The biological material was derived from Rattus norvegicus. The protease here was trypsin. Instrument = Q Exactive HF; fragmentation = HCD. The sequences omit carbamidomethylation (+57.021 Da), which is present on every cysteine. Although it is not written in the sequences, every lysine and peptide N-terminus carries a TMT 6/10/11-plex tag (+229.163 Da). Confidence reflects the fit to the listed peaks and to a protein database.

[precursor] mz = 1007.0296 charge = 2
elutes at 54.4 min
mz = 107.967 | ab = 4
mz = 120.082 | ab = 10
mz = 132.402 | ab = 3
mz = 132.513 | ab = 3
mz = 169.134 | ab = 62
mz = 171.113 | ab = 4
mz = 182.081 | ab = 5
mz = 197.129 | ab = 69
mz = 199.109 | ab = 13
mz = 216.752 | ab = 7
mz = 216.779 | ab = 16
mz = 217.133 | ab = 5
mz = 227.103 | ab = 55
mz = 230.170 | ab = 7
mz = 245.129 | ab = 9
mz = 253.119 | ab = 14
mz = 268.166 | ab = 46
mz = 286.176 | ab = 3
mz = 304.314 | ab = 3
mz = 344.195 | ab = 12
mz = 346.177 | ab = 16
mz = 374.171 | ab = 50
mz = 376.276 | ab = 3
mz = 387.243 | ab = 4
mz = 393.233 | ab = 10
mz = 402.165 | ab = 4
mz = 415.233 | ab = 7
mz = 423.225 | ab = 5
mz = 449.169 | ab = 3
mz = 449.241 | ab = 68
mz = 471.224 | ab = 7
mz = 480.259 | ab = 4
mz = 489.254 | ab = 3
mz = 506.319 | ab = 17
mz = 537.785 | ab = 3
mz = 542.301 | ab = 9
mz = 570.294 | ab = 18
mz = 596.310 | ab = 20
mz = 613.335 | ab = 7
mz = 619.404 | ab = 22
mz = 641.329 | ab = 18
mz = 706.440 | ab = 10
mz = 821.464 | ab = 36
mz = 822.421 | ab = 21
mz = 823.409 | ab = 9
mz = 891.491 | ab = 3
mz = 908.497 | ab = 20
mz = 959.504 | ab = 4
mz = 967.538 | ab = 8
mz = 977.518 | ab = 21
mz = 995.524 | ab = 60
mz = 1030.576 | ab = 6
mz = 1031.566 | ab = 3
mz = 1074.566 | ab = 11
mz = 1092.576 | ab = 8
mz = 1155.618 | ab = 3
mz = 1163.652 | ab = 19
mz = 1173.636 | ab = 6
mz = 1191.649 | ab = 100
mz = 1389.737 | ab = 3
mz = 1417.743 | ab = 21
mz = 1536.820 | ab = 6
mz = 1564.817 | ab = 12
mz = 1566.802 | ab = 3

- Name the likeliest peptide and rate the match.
  YILSDSSPVPEFPVAY - 0.99

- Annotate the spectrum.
  y1 +Y at 182.081; y2 +A at 253.119; y4 +PV at 449.241; y5 +F at 596.310; b1 +Y at 393.233; b2 +I at 506.319; b3 +L at 619.404; b4 +S at 706.440; b5 +D at 821.464; b6 +S at 908.497; b7 +S at 995.524; b8 +P at 1092.576; b9 +V at 1191.649; b11 +PE at 1417.743; b12 +F at 1564.817; b7-H2O at 977.518; b8-H2O at 1074.566; b9-H2O at 1173.636; a7 at 967.538; a9 at 1163.652; a12 at 1536.820; internal PV-CO at 169.134; internal VA at 171.113; internal PV at 197.129; internal PE-CO at 199.109; internal FP-CO at 217.133; internal PE at 227.103; internal FP at 245.129; internal PVA at 268.166; internal FPV at 344.195; internal PEF at 374.171; internal FPVA at 415.233; internal PVPE at 423.225; internal PEFP at 471.224; internal PVPEF at 570.294; internal PEFPVA at 641.329; immonium F at 120.082; whole tag at 230.170

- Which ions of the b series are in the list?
  b1, b2, b3, b4, b5, b6, b7, b8, b9, b11 and b12.

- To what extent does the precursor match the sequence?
  By calculation the m/z is 1007.0246, which means an error of +5.0 ppm.

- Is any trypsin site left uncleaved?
  The peptide contains none.